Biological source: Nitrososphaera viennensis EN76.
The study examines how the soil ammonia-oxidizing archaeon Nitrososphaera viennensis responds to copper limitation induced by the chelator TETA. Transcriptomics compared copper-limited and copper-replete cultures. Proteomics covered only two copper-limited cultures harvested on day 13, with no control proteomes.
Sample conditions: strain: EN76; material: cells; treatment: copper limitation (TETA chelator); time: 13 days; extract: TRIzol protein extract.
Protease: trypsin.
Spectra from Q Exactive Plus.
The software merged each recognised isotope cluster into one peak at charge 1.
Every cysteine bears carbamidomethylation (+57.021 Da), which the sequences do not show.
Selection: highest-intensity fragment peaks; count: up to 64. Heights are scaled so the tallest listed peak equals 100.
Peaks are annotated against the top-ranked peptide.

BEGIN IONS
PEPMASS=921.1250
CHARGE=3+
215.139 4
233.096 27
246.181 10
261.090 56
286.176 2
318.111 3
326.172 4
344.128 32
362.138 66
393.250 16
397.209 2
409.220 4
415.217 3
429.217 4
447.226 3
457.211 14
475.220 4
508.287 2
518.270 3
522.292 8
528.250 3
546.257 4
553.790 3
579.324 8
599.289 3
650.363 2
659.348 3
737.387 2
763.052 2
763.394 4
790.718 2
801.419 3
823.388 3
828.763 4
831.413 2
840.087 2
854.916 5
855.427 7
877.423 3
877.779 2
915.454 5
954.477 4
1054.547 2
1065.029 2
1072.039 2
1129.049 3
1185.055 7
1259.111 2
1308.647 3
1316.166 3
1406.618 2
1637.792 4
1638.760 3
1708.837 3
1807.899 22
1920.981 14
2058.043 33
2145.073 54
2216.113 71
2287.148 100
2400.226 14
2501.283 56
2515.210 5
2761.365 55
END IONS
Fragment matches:
246.181: y2+ +VK
393.250: y3+ +F
522.292: y4+ +E
659.348: y5+ +H
553.790: y8++ +RQY
1637.792: y13+
1708.837: y14+ +A
854.916: y14++
1807.899: y15+ +V
1920.981: y16+ +L
2058.043: y17+ +H
2145.073: y18+ +S
2216.113: y19+ +A
2287.148: y20+ +A
2400.226: y21+ +I
2501.283: y22+ +T
261.090: b2+ +ME
362.138: b3+ +T
475.220: b4+ +I
546.257: b5+ +A
954.477: b9+
1185.055: b21++
344.128: b3-H2O+
457.211: b4-H2O+
528.250: b5-H2O+
599.289: b6-H2O+
518.270: b10-H2O++
233.096: a2+
447.226: a4+
915.454: prec-NH3+++
2761.365: prec+
215.139: TI internal
286.176: TIA internal
409.220: ASHL internal
415.217: ETIA internal
Match: METIAASHLVASLESDRQYHEFVK - 0.99
Modifications: none
Precursor error: -0.3 ppm
Cleavages seen: 15 of 23
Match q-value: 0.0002
Source protein: Putative aspartokinase (NVIE_021110, A0A060HLL3)
Residues: 339-362
Observed mass: 2760.353 Da